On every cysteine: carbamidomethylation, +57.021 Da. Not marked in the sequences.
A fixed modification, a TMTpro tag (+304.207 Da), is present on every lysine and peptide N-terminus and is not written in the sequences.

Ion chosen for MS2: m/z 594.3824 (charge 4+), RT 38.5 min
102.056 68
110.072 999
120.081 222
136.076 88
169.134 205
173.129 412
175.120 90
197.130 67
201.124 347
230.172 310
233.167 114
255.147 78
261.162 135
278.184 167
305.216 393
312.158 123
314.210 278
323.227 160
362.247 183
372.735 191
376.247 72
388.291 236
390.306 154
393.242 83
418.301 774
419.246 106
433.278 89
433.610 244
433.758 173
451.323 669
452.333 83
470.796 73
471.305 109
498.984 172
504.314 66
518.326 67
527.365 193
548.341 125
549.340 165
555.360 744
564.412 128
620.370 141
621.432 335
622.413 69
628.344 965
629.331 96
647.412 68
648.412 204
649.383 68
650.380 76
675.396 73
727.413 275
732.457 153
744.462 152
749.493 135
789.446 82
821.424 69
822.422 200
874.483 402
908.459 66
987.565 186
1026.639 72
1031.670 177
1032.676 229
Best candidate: IHPVDKLTIQGLK, 99%
Mods: only the fixed ones
Chemical formula: C91[13C]21H191N21[15N]6O27
Calculated mass: 2373.4929 Da
Mass error: +3.2 ppm
Explained intensity: 43%
Bond coverage: 10 of 12
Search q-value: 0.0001
Taxon: Mus musculus
Neutral mass: 2373.500 Da
Annotated peaks:
mz,ion
451.323,y1 +K
564.412,y2 +L
621.432,y3 +G
749.493,y4 +Q
418.301,b1 +I
555.360,b2 +H
278.184,b2++
376.247,b4++ +PV
433.758,b5++ +D
433.610,b6+++ +K
471.305,b7+++ +L
732.457,y4-NH3
390.306,a1
527.365,a2
312.158,int(PVD)
647.412,int(VDK)
744.462,int(PVDK)
110.072,Imm-H
305.216,intact tag

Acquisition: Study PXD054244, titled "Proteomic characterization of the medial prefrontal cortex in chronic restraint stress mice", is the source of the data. The specimen is from Mus musculus. Peptides were produced with trypsin as the protease. Measured on Orbitrap Fusion Lumos.